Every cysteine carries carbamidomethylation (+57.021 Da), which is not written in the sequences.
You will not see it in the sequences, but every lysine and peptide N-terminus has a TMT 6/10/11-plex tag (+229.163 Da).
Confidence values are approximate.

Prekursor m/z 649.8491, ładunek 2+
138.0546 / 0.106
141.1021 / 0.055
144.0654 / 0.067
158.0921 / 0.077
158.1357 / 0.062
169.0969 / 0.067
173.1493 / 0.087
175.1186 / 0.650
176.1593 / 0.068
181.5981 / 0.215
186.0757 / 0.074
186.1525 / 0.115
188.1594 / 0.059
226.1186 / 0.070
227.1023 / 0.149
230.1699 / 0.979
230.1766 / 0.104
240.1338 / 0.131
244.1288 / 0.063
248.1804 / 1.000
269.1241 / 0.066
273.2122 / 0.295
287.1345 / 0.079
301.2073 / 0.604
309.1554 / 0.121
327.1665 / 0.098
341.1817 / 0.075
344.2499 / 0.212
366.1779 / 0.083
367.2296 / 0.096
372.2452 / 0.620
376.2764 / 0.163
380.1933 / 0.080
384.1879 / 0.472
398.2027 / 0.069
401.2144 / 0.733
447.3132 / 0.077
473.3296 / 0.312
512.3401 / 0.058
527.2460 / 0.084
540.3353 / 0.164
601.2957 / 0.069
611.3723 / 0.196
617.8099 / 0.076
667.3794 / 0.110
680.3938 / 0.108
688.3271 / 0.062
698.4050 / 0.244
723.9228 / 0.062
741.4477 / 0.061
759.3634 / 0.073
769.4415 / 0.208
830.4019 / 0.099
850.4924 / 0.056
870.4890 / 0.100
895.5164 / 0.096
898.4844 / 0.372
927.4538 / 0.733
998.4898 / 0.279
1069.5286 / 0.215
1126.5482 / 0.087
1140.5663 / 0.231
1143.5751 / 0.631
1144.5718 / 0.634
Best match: AAPAASAEPER - 99%
Molecular formula: C52[13C]4H92N15[15N]O19 | Theoretical neutral mass: 1297.6829 Da | Backbone bonds with an ion: 9 of 10 | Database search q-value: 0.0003 | Protein: Neuralized-like protein 4 (Neurl4, D4A198)
Annotated peaks: 230.17 [intact tag], 401.21 [y3], 927.45 [y9], 175.12 [y1], 372.25 [b2], 301.21 [b1], 384.19 [y3-NH3], 898.48 [b8], 273.21 [a1], 998.49 [y10], 698.41 [b6], 344.25 [a2], 769.44 [b7], 611.37 [b5], 540.34 [b4], 227.10 [int. EP], 240.13 [int. APA], 680.39 [b6-H2O], 870.49 [a8], 830.40 [y8], 327.17 [int. PAAS], 527.25 [int. PAASAE], 287.13 [y2-NH3], 158.09 [y1-NH3], 759.36 [y7], 398.20 [int. PAASA], 601.30 [y5], 169.10 [int. AP], 688.33 [y6], 741.45 [a7], 512.34 [a4], 141.10 [int. AP-CO]

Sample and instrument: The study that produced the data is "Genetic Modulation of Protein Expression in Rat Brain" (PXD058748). Sampled organism(s): Rattus norvegicus. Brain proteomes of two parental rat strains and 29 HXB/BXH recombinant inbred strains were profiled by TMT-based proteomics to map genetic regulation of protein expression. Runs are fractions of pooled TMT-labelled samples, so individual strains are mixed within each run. The sample: material: whole brain. The proteins underwent trypsin digestion. Acquired on Orbitrap Fusion with HCD.